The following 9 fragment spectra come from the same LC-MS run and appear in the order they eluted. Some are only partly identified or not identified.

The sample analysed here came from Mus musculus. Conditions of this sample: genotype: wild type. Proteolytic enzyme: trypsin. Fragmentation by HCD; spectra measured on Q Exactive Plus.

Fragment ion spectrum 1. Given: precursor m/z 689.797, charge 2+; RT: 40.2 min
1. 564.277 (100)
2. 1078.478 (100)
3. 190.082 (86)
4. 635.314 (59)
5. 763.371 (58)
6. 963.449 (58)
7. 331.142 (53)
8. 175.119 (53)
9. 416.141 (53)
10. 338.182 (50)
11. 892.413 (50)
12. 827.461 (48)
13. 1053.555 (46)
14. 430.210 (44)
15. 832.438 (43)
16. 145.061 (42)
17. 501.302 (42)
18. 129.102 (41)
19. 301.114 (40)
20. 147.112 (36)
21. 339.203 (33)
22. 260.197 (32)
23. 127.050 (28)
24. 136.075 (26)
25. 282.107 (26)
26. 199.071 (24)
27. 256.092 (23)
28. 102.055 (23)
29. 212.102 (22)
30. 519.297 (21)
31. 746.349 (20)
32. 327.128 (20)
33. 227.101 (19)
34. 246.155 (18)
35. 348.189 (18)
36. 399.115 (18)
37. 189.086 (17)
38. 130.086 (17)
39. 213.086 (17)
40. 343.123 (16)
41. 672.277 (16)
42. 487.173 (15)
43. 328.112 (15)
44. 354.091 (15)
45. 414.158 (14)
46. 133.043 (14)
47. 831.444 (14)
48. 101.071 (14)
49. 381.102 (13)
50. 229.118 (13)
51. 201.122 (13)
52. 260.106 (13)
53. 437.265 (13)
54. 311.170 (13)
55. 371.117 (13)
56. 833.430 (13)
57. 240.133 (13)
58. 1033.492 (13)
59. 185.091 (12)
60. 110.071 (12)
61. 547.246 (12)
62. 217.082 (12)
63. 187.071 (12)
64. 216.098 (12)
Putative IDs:
1. (+57.02)-DQDAEQAPEYR, probability 0.70
2. other, probability 0.30
Peaks accounted for:
564.277: y4
1078.478: y9
635.314: y5
763.371: y6
963.449: y8
175.119: y1
416.141: b3
338.182: y2
892.413: y7
145.061: a1
301.114: b2
136.075: imm Y
102.055: imm E
746.349: y6-NH3
227.101: internal-PE
399.115: b3-NH3
487.173: b4
101.071: imm Q
547.246: y4-NH3
187.071: internal-DA

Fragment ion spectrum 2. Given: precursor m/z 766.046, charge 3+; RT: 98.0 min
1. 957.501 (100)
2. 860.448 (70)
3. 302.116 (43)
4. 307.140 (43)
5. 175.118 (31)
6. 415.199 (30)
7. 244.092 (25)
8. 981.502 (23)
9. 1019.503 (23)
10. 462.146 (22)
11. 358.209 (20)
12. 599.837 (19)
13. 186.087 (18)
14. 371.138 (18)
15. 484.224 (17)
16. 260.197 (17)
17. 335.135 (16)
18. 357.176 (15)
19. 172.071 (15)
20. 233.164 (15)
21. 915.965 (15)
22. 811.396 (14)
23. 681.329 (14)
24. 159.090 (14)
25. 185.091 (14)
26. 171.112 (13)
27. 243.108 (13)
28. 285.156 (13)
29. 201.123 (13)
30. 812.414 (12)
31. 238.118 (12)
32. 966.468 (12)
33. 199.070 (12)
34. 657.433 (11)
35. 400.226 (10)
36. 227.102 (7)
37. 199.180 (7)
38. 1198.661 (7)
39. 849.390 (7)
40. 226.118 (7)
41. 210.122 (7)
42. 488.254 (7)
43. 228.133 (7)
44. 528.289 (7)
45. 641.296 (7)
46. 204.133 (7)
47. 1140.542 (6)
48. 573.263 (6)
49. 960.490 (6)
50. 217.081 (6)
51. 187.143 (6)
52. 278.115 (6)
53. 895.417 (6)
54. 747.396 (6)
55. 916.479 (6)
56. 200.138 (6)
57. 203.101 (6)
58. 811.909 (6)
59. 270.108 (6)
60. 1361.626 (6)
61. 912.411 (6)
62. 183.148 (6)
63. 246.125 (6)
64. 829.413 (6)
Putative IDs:
1. (+57.02)-NYNQPSEVTDRYDLGQVIK, probability 0.40
2. other, probability 0.60
Peaks accounted for:
860.448: y15^2
307.140: a2
981.502: y17^2
260.197: y2
335.135: b2
172.071: b1
915.965: y16-NH3^2
285.156: internal-GQV
657.433: y6
811.909: y14^2
1361.626: b11

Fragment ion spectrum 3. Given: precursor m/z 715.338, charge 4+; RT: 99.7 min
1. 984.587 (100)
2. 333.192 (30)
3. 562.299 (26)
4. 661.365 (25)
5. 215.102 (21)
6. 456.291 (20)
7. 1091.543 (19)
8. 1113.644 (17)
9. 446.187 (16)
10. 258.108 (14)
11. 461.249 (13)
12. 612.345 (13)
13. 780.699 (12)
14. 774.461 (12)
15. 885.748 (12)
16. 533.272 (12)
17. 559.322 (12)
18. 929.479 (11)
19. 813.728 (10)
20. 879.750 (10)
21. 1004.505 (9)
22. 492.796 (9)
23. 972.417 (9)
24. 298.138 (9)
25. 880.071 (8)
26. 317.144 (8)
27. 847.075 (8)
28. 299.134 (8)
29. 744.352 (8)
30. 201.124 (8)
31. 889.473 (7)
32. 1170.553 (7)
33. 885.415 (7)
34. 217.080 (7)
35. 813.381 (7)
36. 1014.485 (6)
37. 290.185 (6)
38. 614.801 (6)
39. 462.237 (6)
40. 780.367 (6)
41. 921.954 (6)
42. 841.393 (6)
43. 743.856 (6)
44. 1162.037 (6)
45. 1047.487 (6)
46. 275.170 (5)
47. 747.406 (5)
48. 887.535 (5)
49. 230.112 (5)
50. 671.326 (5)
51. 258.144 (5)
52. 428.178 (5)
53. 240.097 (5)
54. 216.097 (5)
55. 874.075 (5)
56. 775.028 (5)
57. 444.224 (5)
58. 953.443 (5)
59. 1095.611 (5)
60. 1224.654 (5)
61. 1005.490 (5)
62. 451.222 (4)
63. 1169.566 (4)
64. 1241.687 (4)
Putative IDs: unidentified

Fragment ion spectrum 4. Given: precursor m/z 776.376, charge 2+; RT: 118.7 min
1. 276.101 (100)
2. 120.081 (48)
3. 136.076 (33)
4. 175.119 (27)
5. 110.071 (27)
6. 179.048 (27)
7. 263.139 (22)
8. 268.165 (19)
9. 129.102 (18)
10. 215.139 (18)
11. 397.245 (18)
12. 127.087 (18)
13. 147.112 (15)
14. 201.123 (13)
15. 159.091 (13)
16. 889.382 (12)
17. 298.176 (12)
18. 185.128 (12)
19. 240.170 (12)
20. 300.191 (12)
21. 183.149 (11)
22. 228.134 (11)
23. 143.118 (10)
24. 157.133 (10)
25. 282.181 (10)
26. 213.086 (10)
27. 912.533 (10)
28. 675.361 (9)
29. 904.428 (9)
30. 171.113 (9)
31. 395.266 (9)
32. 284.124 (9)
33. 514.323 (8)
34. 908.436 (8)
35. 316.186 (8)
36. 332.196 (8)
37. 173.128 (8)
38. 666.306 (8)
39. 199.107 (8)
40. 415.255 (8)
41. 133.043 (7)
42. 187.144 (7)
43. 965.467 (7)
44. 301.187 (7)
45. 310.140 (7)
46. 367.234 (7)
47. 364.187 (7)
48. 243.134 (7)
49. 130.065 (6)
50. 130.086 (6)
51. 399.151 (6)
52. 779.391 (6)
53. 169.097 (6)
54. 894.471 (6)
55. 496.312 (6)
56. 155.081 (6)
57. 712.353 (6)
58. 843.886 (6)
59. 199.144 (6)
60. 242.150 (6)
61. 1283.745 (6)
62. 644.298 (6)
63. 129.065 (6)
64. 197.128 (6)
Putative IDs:
1. DPGEPAVLEGPTLPC(+57.02), probability 0.99
Peaks accounted for:
276.101: y2
179.048: y1
268.165: internal-PAV
213.086: b2
284.124: internal-PGE
908.436: b9
666.306: b7
133.043: imm C(cam)
965.467: b10
399.151: b4
779.391: b8
644.298: y6

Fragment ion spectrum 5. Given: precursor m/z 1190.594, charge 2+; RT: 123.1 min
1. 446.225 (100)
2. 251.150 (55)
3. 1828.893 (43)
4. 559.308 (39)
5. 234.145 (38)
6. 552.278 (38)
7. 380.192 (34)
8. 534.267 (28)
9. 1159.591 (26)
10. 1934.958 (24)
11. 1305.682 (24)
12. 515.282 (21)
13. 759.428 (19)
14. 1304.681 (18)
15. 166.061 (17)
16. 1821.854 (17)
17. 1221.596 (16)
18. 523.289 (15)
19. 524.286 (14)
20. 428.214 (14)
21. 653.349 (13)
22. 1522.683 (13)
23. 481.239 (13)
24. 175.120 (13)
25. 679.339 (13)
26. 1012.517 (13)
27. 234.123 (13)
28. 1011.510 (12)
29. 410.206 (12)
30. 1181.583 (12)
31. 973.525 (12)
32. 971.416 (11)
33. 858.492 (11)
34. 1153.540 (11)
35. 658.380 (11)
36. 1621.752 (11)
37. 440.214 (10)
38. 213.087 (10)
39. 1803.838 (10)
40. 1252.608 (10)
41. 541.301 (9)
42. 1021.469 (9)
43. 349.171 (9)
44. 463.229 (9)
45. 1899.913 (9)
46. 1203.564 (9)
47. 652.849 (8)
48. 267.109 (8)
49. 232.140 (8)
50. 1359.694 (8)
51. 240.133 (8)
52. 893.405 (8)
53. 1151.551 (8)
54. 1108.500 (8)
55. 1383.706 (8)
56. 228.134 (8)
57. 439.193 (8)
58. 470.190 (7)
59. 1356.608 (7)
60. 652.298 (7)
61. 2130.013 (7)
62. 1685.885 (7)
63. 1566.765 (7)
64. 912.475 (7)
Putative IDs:
1. IHETAPDEQSIWNVTVLPN(+0.98)SK selected as M+1, probability 0.90
Peaks accounted for:
446.225: y4
251.150: b2
559.308: y5
234.145: y2
552.278: b5
380.192: b3
534.267: b5-H2O
759.428: y7
524.286: a5
428.214: y4-H2O
481.239: b4
1181.583: p-NH3^2
858.492: y8
658.380: y6
213.087: internal-PD
1803.838: b16-NH3
541.301: y5-H2O
1021.469: b9
349.171: y3
463.229: b4-H2O
1203.564: b11-H2O
267.109: internal-HE
893.405: b8
1108.500: b10
439.193: internal-HETA
470.190: internal-PDEQ

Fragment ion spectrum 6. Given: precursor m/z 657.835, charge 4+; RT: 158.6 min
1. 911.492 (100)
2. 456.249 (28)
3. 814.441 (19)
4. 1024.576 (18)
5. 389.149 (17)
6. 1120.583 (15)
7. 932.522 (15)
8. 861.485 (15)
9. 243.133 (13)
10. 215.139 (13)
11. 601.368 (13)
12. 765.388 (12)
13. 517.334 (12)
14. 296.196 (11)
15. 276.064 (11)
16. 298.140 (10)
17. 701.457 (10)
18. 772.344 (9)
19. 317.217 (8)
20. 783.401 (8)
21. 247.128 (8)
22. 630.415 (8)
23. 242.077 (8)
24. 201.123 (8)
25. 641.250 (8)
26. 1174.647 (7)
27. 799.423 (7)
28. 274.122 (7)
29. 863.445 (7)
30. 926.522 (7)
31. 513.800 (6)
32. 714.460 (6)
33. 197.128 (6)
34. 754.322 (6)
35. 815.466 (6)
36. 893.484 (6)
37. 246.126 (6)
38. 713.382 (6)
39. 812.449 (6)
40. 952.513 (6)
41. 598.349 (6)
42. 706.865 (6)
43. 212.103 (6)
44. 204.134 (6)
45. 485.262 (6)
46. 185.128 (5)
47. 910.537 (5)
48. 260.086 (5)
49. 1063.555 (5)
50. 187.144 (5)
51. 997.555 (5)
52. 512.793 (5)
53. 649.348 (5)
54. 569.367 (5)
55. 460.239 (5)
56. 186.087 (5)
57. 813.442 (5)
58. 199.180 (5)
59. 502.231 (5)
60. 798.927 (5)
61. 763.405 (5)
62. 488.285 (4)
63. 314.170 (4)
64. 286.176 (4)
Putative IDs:
1. DGSASGTTLLEALDC(+57.02)ILPPTRPTDK, probability 0.90
Peaks accounted for:
911.492: y8
456.249: y8^2
814.441: y7
1024.576: y9
389.149: internal-LDC(+57.02)
772.344: b9-H2O
242.077: b3-H2O
799.423: y14^2 iso1
863.445: y15^2
893.484: y8-H2O
706.865: y12^2
260.086: b3
512.793: y9^2
649.348: y11^2
460.239: y4
502.231: internal-LDC(+57.02)I
798.927: y14^2
763.405: y13^2
314.170: internal-LEA

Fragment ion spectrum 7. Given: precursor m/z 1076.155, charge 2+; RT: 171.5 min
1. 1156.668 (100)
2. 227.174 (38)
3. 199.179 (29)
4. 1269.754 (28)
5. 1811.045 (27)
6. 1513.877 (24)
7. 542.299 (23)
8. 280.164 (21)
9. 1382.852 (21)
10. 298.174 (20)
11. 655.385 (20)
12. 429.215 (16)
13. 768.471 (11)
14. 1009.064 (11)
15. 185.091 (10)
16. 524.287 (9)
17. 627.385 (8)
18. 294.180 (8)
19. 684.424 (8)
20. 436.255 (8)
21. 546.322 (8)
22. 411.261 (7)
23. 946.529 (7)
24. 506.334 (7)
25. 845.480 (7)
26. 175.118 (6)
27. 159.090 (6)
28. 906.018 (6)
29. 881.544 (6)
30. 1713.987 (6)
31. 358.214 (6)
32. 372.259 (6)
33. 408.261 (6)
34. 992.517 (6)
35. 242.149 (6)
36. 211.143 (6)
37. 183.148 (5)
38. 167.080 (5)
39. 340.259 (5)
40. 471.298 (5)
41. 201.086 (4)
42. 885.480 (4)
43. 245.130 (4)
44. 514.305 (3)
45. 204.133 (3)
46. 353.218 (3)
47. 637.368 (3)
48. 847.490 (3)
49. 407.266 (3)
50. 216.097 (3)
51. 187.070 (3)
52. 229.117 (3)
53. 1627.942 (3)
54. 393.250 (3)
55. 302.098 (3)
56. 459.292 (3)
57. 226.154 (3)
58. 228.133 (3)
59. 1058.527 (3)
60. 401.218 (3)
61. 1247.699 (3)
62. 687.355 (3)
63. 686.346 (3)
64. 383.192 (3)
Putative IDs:
1. IILPSLMLLPLTWLSSPKK selected as M+1, probability 0.99
Peaks accounted for:
1156.668: y10
227.174: b2
199.179: a2
1269.754: y11
1811.045: y16
1513.877: y13
542.299: internal-PSLML
280.164: internal-LPS-H2O
1382.852: y12
298.174: internal-LPS
655.385: internal-PSLMLL
429.215: internal-PSLM
768.471: b7
185.091: internal-PS
546.322: y5
411.261: internal-ILPS
946.529: y8
506.334: b5-H2O
845.480: y7
159.090: imm W
906.018: y16^2
881.544: b8
1713.987: y15
358.214: internal-LML
372.259: y3
211.143: internal-LP
183.148: internal-LP-CO
167.080: internal-PS-H2O
340.259: b3
471.298: internal-LMLL
245.130: internal-LM
459.292: y4
226.154: internal-PK
401.218: internal-LTW

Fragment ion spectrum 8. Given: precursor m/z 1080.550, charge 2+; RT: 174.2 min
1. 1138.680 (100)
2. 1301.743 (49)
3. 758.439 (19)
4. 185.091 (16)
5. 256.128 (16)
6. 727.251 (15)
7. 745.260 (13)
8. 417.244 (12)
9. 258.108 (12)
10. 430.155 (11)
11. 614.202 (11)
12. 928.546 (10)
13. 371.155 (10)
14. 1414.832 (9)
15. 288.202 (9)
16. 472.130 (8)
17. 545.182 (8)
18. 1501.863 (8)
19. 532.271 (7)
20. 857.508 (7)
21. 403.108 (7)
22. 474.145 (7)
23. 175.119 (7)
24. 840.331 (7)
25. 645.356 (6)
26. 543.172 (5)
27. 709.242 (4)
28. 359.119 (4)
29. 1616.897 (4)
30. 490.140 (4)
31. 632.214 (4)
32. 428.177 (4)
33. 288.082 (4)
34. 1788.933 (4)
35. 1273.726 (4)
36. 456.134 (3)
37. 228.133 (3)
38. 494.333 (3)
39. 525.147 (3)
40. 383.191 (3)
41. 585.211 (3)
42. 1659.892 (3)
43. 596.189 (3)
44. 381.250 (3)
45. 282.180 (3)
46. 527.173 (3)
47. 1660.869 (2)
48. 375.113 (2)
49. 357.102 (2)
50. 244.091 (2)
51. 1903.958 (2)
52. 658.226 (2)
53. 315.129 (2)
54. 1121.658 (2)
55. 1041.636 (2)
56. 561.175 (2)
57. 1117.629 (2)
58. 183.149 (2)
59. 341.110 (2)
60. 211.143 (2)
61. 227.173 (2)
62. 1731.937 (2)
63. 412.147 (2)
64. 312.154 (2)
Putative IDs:
1. (+43.01)-AAADGDDSLYPIAVLIDELR, probability 0.70
2. other, probability 0.30
Peaks accounted for:
1138.680: y10
1301.743: y11
758.439: y6
417.244: y3
258.108: internal-AAD
928.546: y8
1414.832: y12
288.202: y2
1501.863: y13
532.271: y4
857.508: y7
403.108: internal-DGDD
175.119: y1
645.356: y5
359.119: internal-ADGD
1616.897: y14
288.082: internal-DGD
1788.933: y16
494.333: internal-PIAVL
381.250: internal-PIAV
282.180: internal-PIA
375.113: internal-GDDS
244.091: internal-ADG
1903.958: y17
315.129: internal-AADG
1121.658: y10-NH3
1041.636: y9
183.149: internal-PI-CO
211.143: internal-PI
227.173: internal-LI

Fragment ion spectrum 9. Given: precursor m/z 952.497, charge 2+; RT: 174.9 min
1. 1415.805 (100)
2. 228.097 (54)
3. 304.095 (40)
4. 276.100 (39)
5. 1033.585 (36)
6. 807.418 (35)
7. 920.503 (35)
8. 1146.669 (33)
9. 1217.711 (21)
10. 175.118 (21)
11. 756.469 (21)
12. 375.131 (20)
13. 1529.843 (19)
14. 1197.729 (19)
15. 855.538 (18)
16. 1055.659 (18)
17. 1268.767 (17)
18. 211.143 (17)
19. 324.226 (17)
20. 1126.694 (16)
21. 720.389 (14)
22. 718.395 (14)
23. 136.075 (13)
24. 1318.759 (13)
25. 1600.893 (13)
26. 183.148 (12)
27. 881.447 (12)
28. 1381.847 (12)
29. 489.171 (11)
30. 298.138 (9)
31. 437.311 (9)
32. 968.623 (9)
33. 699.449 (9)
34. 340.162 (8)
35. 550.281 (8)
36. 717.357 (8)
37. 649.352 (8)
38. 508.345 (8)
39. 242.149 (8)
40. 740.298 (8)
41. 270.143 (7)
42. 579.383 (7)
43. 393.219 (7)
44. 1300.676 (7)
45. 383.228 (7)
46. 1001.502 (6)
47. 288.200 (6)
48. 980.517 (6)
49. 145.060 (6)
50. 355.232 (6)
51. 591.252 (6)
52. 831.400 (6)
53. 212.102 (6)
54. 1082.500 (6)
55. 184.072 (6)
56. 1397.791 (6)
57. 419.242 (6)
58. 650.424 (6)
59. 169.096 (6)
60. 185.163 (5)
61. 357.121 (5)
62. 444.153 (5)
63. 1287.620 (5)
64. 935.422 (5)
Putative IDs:
1. (+57.02)-DMANPTALLLSAVMMLR, probability 0.60
2. DM(+57.02)ANPTALLLSAVMMLR, probability 0.05
3. D(+57.02)MANPTALLLSAVMMLR, probability 0.05
4. other, probability 0.30
The peaks do not settle the modification site.
Peaks accounted for under the best match:
1415.805: y13
304.095: b2
276.100: a2
1033.585: y9
807.418: y7
920.503: y8
1146.669: y10
1217.711: y11
175.118: y1
375.131: b3
1529.843: y14
720.389: y6
1318.759: y12
1600.893: y15
489.171: b4
550.281: y4
649.352: y5
740.298: b7-H2O
270.143: internal-PTA
383.228: internal-PTAL
288.200: y2
145.060: a1
212.102: internal-NP
1397.791: y13-H2O
419.242: y3
357.121: b3-H2O